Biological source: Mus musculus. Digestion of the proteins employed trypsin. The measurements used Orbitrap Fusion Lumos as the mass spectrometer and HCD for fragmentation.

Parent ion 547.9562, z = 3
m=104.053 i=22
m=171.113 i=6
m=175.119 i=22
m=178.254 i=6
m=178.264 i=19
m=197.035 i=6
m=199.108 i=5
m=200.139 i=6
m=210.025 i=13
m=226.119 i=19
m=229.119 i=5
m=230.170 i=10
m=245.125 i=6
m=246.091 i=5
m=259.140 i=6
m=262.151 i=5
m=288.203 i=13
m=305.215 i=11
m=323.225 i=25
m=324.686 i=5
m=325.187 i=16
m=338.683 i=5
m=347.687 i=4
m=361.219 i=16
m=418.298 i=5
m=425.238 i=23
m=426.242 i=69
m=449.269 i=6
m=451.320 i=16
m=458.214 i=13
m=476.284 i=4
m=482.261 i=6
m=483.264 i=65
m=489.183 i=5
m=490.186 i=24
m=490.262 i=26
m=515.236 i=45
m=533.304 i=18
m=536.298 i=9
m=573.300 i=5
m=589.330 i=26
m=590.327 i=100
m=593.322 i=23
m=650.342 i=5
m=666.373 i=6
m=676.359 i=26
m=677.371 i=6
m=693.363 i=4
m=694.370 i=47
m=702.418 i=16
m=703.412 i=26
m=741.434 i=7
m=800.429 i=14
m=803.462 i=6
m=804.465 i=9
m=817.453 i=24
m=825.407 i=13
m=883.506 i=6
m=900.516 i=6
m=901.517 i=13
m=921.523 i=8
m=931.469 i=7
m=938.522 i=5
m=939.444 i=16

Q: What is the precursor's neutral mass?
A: Neutral mass: 1640.847 Da; formula: (m/z − 1.00728) × 3.

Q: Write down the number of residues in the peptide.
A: A total of 14 residues.

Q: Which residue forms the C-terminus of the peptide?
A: Arginine, R.

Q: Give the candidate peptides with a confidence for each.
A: [+304.2071]-SGSGTMNLGGSLTR
Estimated confidence: 99%
Lower-ranked matches: none

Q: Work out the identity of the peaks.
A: 104.053 Imm-M | 175.119 y(1) | 259.140 y(2)-NH3 | 305.215 tag ion | 449.269 b(2) | 476.284 y(4) | 533.304 y(5) | 536.298 b(3) | 573.300 y(6)-NH3 | 590.327 y(6) | 593.322 b(4) | 666.373 a(5) | 676.359 b(5)-H2O | 694.370 b(5) | 703.412 y(7) | 800.429 y(8)-NH3 | 817.453 y(8) | 825.407 b(6) | 931.469 y(9)-NH3 | 939.444 b(7)

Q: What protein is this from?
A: F-actin-capping protein subunit beta (Capzb, P47757), residues 182 to 195.

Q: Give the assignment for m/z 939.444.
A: The m/z 939.444 peak is b(7), meaning the first 7 residues (SGSGTMN), charge 1+.

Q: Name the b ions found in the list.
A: b2, b3, b4, b5, b6 and b7.

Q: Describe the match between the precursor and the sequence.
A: The calculated m/z comes out at 547.9565, for an error of -0.5 ppm.